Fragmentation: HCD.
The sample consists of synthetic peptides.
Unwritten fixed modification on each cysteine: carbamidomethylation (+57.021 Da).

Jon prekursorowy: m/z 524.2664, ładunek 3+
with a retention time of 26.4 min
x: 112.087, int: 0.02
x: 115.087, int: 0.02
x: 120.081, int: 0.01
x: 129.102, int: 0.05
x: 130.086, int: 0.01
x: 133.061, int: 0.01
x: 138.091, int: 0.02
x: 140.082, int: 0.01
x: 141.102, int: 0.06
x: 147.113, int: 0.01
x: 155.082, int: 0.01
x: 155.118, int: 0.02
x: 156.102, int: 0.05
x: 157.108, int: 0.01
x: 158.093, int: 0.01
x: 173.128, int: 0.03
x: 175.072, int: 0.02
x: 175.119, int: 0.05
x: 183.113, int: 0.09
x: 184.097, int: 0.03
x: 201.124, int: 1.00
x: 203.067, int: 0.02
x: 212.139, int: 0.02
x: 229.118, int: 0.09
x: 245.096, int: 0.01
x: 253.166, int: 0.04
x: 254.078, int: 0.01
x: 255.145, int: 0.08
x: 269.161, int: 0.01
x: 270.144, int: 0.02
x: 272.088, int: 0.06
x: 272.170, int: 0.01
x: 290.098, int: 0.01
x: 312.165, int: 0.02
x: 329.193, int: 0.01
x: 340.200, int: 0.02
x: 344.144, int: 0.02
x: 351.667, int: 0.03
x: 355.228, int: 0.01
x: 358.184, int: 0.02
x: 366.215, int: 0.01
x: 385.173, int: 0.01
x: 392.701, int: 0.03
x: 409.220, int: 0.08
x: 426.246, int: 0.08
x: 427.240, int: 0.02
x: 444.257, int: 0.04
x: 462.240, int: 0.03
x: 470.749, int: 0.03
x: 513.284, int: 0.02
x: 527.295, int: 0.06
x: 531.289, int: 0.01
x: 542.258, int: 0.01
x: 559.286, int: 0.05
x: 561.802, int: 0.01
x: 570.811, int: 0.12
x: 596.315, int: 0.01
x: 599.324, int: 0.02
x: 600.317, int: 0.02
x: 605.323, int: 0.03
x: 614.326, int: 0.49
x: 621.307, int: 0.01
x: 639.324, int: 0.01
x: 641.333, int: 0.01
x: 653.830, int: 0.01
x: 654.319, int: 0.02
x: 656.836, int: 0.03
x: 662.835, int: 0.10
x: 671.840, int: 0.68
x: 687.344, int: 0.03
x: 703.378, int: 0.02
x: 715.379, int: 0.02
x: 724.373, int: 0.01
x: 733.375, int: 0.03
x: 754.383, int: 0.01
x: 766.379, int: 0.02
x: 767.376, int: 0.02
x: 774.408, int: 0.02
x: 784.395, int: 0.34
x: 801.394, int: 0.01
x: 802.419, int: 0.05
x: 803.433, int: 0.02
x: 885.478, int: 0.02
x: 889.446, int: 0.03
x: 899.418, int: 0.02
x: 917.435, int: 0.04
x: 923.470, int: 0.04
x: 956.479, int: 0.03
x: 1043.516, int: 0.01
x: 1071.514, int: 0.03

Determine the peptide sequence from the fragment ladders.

Precursor at m/z 524.2664 and 3+, hence neutral mass 1569.777 Da.

In the y series, reading runs from the C-terminus and begins at water plus a proton (19.018):
y1 175.119: +156.101 = R
y2 272.170: +97.051 = P
y3 329.193: +57.023 = G
y4 426.246: +97.053 = P
y5 513.284: +87.038 = S
y7 687.344: +174.060 = maybe S + S
y8 784.395: +97.051 = P
Gap from the last y ion to MH+: 786.39 = an open gap

b series, N-terminal residue first, counted from a proton (1.007):
b2 229.118: +228.111 = maybe D + L/I, or E + V, or M + P; order not shown
b3 344.144: +115.026 = D

b 344.144 plus y 784.395 differs from the neutral mass plus two protons by 443.25 = an open gap

These steps get as far as {228.111}D{443.25}P{174.060}SPGPR, leaving the gaps open.

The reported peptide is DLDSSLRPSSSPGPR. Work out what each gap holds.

228.111 Da is DL, whose residues add up to 228.111.
443.25 Da is SSLR, whose residues add up to 443.249.
174.060 Da is SS, whose residues add up to 174.064.
Whole peptide: calculated 1569.775 Da, measured 1569.777.

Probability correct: 99%
Fragment assignments:
immonium R-NH3	112.087
PG internal	155.082
y1-H2O	157.108
y1-NH3	158.093
SS internal	175.072
y1	175.119
a2	201.124
DS internal	203.067
b2	229.118
y2-NH3	255.145
DSS-H2O internal	272.088
y2	272.170
DSS internal	290.098
y3-NH3	312.165
y3	329.193
b3	344.144
y8^2	392.701
y4-NH3	409.220
y4	426.246
SSLR internal	444.257
y9-NH3^2	462.240
y9^2	470.749
y5	513.284
y10^2	527.295
y11-H2O^2	561.802
y11^2	570.811
y12-H2O^2	605.323
y12^2	614.326
y13-H2O^2	662.835
y13^2	671.840
y7	687.344
y8-H2O	766.379
y8-NH3	767.376
y8	784.395
y9-NH3	923.470